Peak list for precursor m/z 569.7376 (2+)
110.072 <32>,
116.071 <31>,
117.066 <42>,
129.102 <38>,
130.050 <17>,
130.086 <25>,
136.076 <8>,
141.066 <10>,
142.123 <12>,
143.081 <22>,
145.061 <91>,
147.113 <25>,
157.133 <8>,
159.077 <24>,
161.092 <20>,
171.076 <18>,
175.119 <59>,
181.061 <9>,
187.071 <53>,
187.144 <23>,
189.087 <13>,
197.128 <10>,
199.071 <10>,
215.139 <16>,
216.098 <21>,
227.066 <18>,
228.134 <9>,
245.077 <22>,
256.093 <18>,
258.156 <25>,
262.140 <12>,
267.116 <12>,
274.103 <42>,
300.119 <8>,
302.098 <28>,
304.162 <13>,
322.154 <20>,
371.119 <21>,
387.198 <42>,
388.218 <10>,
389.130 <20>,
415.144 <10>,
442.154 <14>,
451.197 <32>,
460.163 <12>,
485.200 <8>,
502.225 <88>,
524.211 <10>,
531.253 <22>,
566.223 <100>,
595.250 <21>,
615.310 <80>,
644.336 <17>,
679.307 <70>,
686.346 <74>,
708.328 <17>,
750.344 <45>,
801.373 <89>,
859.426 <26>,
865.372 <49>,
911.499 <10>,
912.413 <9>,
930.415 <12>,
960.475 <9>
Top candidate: SGEDAIDM[Oxidation]ER
Est. probability: 99%
PTMs: oxidation on M8; Elemental formula: C43H71N13O21S; Mass error: -0.1 ppm; Intensity explained: 59%; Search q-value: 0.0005
Explained peaks:
110.072 <32> "none",
116.071 <31> "none",
117.066 <42> "a2",
129.102 <38> "none",
130.050 <17> "none",
130.086 <25> "none",
136.076 <8> "none",
141.066 <10> "none",
142.123 <12> "none",
143.081 <22> "none",
145.061 <91> "b2",
147.113 <25> "none",
157.133 <8> "none",
159.077 <24> "none",
161.092 <20> "none",
171.076 <18> "none",
175.119 <59> "y1",
181.061 <9> "none",
187.071 <53> "none",
187.144 <23> "none",
189.087 <13> "none",
197.128 <10> "none",
199.071 <10> "none",
215.139 <16> "none",
216.098 <21> "none",
227.066 <18> "none",
228.134 <9> "none",
245.077 <22> "none",
256.093 <18> "b3-H2O",
258.156 <25> "none",
262.140 <12> "none",
267.116 <12> "none",
274.103 <42> "b3",
300.119 <8> "none",
302.098 <28> "GED internal",
304.162 <13> "y2",
322.154 <20> "none",
371.119 <21> "b4-H2O",
387.198 <42> "y3-CH4SO",
388.218 <10> "none",
389.130 <20> "b4",
415.144 <10> "none",
442.154 <14> "b5-H2O",
451.197 <32> "y3",
460.163 <12> "b5",
485.200 <8> "none",
502.225 <88> "y4-CH4SO",
524.211 <10> "none",
531.253 <22> "none",
566.223 <100> "y4",
595.250 <21> "none",
615.310 <80> "y5-CH4SO",
644.336 <17> "none",
679.307 <70> "y5",
686.346 <74> "y6-CH4SO",
708.328 <17> "none",
750.344 <45> "y6",
801.373 <89> "y7-CH4SO",
859.426 <26> "none",
865.372 <49> "y7",
911.499 <10> "none",
912.413 <9> "none",
930.415 <12> "y8-CH4SO",
960.475 <9> "none"

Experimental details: Species listed for the study: Spodoptera frugiperda and Trichoplusia ni. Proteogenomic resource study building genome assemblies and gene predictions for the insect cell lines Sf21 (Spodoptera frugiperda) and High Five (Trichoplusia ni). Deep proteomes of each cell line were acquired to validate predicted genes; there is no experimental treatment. The sample: strain: Sf21; material: cells; extract: tryptic peptides, high pH reversed-phase prefractionated; method: MaxQuant Andromeda peak list, HCD FTMS. Cleaved with trypsin. Fragments with a clear isotope pattern were recalculated as singly charged ions.